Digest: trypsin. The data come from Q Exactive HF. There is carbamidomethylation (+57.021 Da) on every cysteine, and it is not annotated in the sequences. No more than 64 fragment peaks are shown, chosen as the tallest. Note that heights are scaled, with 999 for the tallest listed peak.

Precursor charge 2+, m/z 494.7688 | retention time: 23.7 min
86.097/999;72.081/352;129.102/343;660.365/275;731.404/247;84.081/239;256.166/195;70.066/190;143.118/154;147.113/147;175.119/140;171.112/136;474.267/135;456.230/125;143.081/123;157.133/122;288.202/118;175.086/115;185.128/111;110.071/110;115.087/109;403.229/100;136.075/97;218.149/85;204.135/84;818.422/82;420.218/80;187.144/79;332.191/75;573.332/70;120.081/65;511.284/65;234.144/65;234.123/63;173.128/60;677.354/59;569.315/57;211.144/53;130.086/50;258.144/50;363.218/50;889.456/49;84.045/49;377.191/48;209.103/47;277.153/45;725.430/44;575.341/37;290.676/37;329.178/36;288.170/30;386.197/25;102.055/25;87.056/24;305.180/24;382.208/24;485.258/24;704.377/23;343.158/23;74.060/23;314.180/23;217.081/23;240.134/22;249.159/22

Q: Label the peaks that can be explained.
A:
m/z 72.081: immonium V
m/z 84.045: immonium E-H2O
m/z 84.081: immonium K-NH3
m/z 86.097: immonium L/I
m/z 87.056: immonium N
m/z 102.055: immonium E
m/z 129.102: y1-H2O
m/z 130.086: y1-NH3
m/z 143.118: a2
m/z 147.113: y1
m/z 171.112: b2
m/z 234.144: y2
m/z 288.170: y5^2+
m/z 343.158: int NEV
m/z 575.341: y5
m/z 704.377: y6
m/z 818.422: y7
m/z 889.456: y8

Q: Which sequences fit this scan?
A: VANEVLESK
Reliability: confident
Probably mixed in: AAIASVAAQGK, 2+, precursor 493.78. Ions: b2 143.081, y2 204.135, b3 256.166, y3 332.191, y4 403.229, y5 474.267, y6 573.332, y7 660.365, y8 731.404